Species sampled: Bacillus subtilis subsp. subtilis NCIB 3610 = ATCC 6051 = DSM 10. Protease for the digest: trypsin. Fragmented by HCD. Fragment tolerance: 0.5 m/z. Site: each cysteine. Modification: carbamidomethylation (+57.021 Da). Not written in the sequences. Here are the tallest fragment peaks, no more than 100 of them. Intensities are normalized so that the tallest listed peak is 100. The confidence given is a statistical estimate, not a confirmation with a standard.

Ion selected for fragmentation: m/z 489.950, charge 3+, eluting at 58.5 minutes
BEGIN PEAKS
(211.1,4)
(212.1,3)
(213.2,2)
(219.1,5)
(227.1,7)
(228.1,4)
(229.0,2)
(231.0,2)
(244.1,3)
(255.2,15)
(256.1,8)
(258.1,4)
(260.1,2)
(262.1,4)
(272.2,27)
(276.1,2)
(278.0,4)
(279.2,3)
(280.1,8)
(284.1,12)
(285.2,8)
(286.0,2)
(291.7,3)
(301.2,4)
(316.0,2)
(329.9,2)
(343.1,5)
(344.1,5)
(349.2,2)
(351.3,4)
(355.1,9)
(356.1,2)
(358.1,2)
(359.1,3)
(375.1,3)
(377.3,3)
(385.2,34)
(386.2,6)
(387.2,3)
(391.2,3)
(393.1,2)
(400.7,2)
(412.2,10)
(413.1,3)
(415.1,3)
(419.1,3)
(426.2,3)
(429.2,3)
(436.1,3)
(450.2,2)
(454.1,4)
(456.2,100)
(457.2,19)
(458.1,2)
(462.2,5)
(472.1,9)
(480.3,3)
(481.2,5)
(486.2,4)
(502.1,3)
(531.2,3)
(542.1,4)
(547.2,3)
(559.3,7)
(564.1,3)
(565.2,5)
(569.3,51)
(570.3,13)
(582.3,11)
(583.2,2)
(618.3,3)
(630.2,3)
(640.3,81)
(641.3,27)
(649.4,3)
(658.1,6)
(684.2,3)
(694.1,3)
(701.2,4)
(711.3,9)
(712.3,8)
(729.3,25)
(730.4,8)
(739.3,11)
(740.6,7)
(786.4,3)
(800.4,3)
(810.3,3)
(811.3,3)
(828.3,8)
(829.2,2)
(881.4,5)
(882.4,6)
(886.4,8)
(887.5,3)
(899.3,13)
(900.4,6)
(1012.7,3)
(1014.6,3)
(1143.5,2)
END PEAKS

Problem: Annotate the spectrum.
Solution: y2-NH3 (255.2); y2 (272.2); y3 (385.2); y3 M+1 (386.2); b5 (454.1); y4 (456.2); y4 M+1 (457.2); y5 (569.3); y5 M+1 (570.3); b6 (582.3); b6 M+1 (583.2); y6 (640.3); y6 M+1 (641.3); b7-H2O (711.3); b7 (729.3); b7 M+1 (730.4); y7 (739.3); b8 (828.3); b8 M+1 (829.2); y8 (886.4); y8 M+1 (887.5); b9 (899.3); b9 M+1 (900.4); y9 (1014.6); y10 (1143.5)

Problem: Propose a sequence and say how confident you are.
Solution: GIGPEQFVALALPR, 0.99

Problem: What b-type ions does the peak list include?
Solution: b5, b6, b7, b8 and b9.

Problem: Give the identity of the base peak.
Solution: Ion y4 is the peak at m/z 456.2: the last 4 residues (ALPR), charge 1+.

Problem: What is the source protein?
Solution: Dimodular nonribosomal peptide synthase (dhbF, P45745), residues 504 to 517.

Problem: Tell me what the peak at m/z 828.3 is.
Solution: The peak at m/z 828.3 is assigned to b8, which represents the first 8 residues (GIGPEQFV), charge 1+.